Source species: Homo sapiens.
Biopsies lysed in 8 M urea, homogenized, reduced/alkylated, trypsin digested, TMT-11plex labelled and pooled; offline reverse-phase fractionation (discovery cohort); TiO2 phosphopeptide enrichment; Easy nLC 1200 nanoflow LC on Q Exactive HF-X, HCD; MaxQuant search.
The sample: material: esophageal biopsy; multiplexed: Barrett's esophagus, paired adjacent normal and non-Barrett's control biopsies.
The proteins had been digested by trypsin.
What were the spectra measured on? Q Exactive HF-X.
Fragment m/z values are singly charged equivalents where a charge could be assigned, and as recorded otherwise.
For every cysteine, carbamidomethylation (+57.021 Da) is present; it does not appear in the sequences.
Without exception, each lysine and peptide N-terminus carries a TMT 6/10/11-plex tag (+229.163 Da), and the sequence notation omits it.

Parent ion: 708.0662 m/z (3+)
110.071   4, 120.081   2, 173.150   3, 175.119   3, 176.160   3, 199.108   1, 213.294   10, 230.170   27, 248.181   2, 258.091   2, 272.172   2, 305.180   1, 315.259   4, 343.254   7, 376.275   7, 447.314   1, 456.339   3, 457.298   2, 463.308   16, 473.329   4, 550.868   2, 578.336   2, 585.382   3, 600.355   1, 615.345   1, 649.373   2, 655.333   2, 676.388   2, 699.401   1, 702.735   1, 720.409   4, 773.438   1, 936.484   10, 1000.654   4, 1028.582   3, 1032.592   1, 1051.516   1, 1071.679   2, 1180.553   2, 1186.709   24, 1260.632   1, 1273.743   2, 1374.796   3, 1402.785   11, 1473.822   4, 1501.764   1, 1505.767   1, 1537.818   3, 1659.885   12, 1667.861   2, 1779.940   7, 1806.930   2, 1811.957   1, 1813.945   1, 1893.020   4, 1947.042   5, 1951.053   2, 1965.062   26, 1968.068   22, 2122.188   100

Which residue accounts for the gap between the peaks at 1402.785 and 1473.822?
Delta = 71.037; match: alanine (A) (residue mass 71.037).

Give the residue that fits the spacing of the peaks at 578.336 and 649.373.
The gap is 71.037, which matches alanine (A), residue mass 71.037.

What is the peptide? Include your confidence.
LLEKEDSEAADSK
Confidence: 99%

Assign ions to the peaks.
p (2122.188), whole tag (230.170), b6 (1186.709), y2 (463.308), b11 (1659.885), b8 (1402.785), y7 (936.484), y12 (1779.940), y1 (376.275), b1 (343.254), a1 (315.259), b9 (1473.822), y5 (720.409), b3 (585.382), b2 (456.339), a8 (1374.796), y10 (1537.818), b7 (1273.743), b5 (1071.679), y3 (578.336), y4 (649.373), y9 (1180.553), y8 (1051.516)

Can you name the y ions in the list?
y1, y2, y3, y4, y5, y7, y8, y9, y10 and y12.